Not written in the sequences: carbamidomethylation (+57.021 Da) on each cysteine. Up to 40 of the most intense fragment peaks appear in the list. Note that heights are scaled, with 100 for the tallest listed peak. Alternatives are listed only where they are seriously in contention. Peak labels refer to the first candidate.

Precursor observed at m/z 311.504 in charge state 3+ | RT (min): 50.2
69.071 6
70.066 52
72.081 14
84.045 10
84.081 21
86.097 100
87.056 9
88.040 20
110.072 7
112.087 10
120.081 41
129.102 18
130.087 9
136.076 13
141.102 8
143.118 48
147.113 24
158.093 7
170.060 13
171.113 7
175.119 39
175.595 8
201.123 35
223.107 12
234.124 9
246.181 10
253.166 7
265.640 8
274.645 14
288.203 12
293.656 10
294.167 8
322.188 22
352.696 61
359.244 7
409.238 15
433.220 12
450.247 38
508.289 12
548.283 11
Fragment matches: no ion series assigned
Peptide matches: unidentified

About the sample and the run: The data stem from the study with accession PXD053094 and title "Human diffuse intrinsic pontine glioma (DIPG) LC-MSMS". The sample under study is from Homo sapiens. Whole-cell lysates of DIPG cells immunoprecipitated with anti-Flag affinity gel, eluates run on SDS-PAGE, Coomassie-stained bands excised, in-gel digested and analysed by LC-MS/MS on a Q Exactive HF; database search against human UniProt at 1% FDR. Experimental condition: material: anti-Flag immunoprecipitate from whole-cell lysate; extract: Flag affinity pull-down, SDS-PAGE gel bands. Enzymatic digestion was performed using trypsin. How were the spectra acquired? On Q Exactive HF, using HCD.